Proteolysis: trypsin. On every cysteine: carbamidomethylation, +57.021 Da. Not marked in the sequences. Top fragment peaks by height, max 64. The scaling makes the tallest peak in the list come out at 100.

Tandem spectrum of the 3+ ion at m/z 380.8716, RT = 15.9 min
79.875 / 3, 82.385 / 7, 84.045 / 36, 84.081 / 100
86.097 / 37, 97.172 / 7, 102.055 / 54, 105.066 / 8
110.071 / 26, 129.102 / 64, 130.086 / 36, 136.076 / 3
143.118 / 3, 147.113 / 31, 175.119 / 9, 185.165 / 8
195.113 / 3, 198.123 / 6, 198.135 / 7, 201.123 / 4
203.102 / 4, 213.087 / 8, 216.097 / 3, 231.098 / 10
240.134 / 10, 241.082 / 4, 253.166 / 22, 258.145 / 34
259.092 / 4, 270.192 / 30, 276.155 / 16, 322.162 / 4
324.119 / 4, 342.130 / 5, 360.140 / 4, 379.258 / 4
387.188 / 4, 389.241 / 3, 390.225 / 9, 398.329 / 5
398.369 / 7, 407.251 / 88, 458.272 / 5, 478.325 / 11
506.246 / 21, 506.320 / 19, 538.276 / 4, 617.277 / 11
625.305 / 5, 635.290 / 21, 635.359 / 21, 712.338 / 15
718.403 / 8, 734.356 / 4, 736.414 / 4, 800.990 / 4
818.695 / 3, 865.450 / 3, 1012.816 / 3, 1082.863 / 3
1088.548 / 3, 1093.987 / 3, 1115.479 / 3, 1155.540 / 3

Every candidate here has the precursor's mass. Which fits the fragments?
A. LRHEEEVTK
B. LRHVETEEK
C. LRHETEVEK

Option B. The b and y ion matches total 4 for A, 12 for B and 6 for C.

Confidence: 0.99
Fragment matches:
84.045: imm(E-H2O)
84.081: imm(K-NH3)
86.097: imm(L/I)
102.055: imm(E)
110.071: imm(H)
129.102: y1-H2O
130.086: y1-NH3
147.113: y1
203.102: y3++
213.087: internal ET-H2O
231.098: internal ET
241.082: internal EE-H2O
253.166: b2-NH3
258.145: y2-H2O
259.092: internal EE
270.192: b2
276.155: y2
342.130: internal ETE-H2O
360.140: internal ETE
379.258: a3
387.188: y3-H2O
389.241: b3-H2O
390.225: b3-NH3
407.251: b3
478.325: a4
506.246: y4
506.320: b4
617.277: y5-H2O
635.290: y5
635.359: b5
718.403: b6-H2O
734.356: y6
736.414: b6
865.450: b7